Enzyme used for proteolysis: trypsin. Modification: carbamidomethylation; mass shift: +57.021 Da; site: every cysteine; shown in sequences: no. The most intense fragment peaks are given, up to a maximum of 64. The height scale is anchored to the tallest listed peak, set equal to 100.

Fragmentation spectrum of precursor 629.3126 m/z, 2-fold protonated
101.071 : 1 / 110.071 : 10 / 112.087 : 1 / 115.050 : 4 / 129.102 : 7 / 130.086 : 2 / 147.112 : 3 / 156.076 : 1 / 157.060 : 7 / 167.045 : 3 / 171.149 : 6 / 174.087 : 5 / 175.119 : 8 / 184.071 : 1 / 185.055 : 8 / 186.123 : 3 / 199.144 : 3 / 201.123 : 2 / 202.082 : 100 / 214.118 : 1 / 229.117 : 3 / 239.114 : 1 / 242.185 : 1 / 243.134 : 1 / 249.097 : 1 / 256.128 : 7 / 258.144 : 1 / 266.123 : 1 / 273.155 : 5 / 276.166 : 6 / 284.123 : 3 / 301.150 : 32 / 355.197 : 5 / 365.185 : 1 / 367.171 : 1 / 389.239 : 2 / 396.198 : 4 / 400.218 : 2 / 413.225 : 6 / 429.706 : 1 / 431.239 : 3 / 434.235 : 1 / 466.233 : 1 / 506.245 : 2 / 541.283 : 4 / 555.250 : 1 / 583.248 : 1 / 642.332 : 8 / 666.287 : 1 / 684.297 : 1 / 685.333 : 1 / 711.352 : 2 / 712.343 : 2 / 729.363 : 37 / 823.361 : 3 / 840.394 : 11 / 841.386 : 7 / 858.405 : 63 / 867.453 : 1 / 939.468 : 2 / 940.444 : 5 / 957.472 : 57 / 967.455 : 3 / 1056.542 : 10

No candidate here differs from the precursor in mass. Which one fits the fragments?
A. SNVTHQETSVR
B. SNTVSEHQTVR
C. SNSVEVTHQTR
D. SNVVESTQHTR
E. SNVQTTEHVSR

Answer: D

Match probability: 0.99
Peak labels: 101.071 (imm(Q)), 110.071 (imm(H)), 112.087 (imm(R-NH3)), 171.149 (int VV-CO), 174.087 (a2+), 175.119 (y1+), 184.071 (b2-H2O+), 185.055 (b2-NH3+), 186.123 (int NV-CO), 199.144 (int VV), 201.123 (int VE-CO), 202.082 (b2+), 214.118 (int NV), 229.117 (int VE), 239.114 (int HT), 266.123 (int QH), 273.155 (a3+), 276.166 (y2+), 284.123 (b3-NH3+), 301.150 (b3+), 365.185 (y6++), 367.171 (int TQH), 396.198 (y3-NH3+), 400.218 (b4+), 413.225 (y3+), 429.706 (y7++), 541.283 (y4+), 642.332 (y5+), 711.352 (y6-H2O+), 712.343 (y6-NH3+), 729.363 (y6+), 840.394 (y7-H2O+), 841.386 (y7-NH3+), 858.405 (y7+), 939.468 (y8-H2O+), 940.444 (y8-NH3+), 957.472 (y8+), 1056.542 (y9+)